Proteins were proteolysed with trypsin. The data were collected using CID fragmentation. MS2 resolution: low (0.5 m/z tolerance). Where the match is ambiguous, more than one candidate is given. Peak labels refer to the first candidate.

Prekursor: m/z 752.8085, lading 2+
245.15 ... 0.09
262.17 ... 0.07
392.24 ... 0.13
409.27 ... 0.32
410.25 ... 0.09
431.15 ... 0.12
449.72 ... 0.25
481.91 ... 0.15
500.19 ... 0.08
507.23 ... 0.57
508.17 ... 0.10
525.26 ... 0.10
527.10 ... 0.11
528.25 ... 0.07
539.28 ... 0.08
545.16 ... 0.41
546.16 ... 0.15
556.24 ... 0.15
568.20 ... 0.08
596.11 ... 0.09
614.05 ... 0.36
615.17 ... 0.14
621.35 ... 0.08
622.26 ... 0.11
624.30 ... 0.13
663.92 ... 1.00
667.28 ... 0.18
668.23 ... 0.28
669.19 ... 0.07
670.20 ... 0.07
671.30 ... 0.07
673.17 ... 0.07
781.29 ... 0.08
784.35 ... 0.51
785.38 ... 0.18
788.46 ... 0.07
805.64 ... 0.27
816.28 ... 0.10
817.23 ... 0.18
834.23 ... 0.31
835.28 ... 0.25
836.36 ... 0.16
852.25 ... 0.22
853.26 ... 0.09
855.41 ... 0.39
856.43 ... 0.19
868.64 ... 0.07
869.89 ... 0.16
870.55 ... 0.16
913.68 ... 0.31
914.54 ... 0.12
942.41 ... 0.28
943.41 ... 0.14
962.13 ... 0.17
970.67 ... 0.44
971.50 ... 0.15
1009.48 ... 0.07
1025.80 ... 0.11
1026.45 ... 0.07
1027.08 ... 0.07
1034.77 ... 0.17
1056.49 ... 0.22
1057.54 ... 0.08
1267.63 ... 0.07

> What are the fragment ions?
262.17 → y2 +DK
409.27 → y3 +F
556.24 → y4 +F
784.35 → y6 +MP
855.41 → y7 +A
942.41 → y8 +S
1056.49 → y9 +N
245.15 → b2 +ED
852.25 → b8
539.28 → y4-NH3
431.15 → b4-H2O
545.16 → b5-H2O
834.23 → b8-H2O
410.25 → y3 iso1
785.38 → y6 iso1
853.26 → b8 iso1
856.43 → y7 iso1
943.41 → y8 iso1
1057.54 → y9 iso1

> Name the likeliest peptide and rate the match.
EDGM(+15.99)NSAMPFFDK (firm)